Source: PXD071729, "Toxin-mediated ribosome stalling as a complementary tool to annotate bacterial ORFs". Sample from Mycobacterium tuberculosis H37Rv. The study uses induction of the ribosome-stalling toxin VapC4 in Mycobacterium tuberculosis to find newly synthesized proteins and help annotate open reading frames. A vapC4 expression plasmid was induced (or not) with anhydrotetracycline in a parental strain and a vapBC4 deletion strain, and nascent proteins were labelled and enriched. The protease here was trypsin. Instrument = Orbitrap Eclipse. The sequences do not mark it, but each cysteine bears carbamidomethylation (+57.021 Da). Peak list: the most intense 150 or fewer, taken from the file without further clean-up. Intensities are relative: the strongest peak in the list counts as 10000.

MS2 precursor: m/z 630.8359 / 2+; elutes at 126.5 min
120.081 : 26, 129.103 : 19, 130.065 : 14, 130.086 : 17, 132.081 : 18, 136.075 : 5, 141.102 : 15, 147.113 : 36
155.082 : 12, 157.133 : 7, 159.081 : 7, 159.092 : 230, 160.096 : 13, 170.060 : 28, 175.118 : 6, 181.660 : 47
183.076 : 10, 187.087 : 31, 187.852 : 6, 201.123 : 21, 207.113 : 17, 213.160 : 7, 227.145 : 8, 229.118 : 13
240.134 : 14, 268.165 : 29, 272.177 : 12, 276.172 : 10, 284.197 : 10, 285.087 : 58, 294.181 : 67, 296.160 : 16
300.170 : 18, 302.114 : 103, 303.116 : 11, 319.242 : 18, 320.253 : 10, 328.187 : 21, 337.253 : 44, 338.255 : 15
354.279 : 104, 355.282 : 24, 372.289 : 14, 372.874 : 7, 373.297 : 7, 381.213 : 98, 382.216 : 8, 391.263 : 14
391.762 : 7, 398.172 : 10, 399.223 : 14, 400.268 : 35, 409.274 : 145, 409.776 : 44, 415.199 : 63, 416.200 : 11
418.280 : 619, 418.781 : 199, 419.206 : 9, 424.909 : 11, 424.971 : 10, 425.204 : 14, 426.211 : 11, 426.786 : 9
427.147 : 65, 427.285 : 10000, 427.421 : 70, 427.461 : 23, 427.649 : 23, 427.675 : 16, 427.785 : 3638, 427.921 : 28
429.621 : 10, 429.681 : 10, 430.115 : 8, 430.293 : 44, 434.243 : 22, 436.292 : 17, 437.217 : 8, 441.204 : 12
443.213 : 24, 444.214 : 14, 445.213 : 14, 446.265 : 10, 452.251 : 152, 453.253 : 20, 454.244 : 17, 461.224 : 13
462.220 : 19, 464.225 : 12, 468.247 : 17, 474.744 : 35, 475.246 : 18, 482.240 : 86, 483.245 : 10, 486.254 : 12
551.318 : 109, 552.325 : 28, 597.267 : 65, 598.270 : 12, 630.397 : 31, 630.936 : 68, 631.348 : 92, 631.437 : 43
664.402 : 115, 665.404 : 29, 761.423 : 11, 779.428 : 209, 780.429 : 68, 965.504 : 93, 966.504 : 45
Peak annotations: y1+ at 147.113, y2+ at 294.181, y3+ at 381.213, y4+ at 452.251, y5+ at 551.318, y6+ at 664.402, y7+ at 779.428, y8+ at 965.504, b2+ at 183.076, b3+ at 296.160, b4+ at 482.240, b5+ at 597.267, y1-H2O+ at 129.103, y1-NH3+ at 130.086, y2-H2O+ at 276.172, y4-H2O+ at 434.243, y7-H2O+ at 761.423, y8-NH3++ at 474.744, b4-H2O+ at 464.225, a2+ at 155.082, a3+ at 268.165, a4+ at 454.244, imm(F) at 120.081, imm(W) at 159.092, imm(W) isotope at 160.096, y3+ isotope at 382.216, y4+ isotope at 453.253, y8-NH3++ isotope at 475.246, b4+ isotope at 483.245, y5+ isotope at 552.325, b5+ isotope at 598.270, y6+ isotope at 665.404, y7+ isotope at 780.429, y8+ isotope at 966.504
Peptide candidates:
1) (-17.03)-QAIWDLVASFK [0.90]
Modifications: cyclisation to pyroglutamate on the N-terminus | Mass error: +1.8 ppm | Organism: Mycobacterium tuberculosis | Order not fixed by the main ion series: Q1-A2